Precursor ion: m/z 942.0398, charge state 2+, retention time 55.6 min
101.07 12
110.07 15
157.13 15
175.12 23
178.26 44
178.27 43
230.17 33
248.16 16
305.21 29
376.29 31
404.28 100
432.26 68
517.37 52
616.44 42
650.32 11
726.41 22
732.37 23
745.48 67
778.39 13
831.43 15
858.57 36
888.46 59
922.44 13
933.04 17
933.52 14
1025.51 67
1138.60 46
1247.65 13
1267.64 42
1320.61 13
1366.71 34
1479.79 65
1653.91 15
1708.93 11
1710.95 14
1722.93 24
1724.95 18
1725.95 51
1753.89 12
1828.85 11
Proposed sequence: [+304.2071]-VIVEIHGVGQDVASR (confidence 0.99)
Calculated monoisotopic mass: 1882.0597 Da
Precursor error: +2.8 ppm
Bond coverage: 10 of 14
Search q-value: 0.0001
Protein: 1-phosphatidylinositol 4,5-bisphosphate phosphodiesterase delta-1 (Plcd1, Q8R3B1)
Location: 656-670
Order not shown by the fragments: G9-D11, V12-S14
Fragment assignments: 101.07 (immonium Q) | 110.07 (immonium H) | 175.12 (y1) | 305.21 (intact tag) | 376.29 (a1) | 404.28 (b1) | 432.26 (y4) | 517.37 (b2) | 616.44 (b3) | 726.41 (b11^2) | 732.37 (y7) | 745.48 (b4) | 831.43 (y8) | 858.57 (b5) | 888.46 (y9) | 933.04 (precursor-18^2) | 933.52 (precursor-17^2) | 1025.51 (y10) | 1138.60 (y11) | 1267.64 (y12) | 1366.71 (y13) | 1479.79 (y14)

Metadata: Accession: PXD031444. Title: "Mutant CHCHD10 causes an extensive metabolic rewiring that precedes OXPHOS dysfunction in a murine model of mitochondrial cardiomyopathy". Material from Mus musculus was analysed. The proteins were cleaved with trypsin. Fragmentation was carried out by HCD, with Orbitrap Fusion Lumos as the instrument.